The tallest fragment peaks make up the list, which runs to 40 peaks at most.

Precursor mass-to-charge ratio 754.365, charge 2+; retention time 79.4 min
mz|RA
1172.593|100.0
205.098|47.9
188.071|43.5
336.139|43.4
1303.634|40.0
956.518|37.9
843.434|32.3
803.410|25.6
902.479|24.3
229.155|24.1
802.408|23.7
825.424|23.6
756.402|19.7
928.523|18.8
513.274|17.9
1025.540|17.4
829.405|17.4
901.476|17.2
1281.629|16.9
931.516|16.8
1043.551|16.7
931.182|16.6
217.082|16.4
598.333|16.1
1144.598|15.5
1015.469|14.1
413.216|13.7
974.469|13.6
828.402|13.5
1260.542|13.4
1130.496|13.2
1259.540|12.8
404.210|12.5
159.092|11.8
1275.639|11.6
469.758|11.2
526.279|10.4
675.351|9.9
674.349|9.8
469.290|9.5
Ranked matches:
#1 RQIAEGTSISEMW, probability 99%
Elemental formula: C64H102N18O22S
Monoisotopic mass: 1506.7137 Da
Matched intensity: 60%
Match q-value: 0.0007
Source protein: Glutaminyl-peptide cyclotransferase (QPCT, Q16769)
Protein positions: 54-66
Measured neutral mass: 1506.715 Da
Order taken from the database: R1-A4, G6-T7
Ions assigned: W immonium = 159.092; y1 = 205.098; int. SE = 217.082; y2 = 336.139; b8-H2O^2+ = 413.216; b4 = 469.290; b9-H2O^2+ = 469.758; b10-H2O^2+ = 513.274; b5 = 598.333; b7 = 756.402; b8-H2O = 825.424; b8 = 843.434; a9 = 928.523; b9 = 956.518; b10-H2O = 1025.540; b10 = 1043.551; a11 = 1144.598; b11 = 1172.593; a12 = 1275.639; b12 = 1303.634

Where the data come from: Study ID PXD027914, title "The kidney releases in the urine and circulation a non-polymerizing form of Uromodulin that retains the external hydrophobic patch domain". Sampled organism(s): Homo sapiens. Recorded for this sample: method: Orbitrap Fusion Lumos, chymotrypsin digest, EThcD. Protein digestion was performed with chymotrypsin. The data were collected using HCD fragmentation.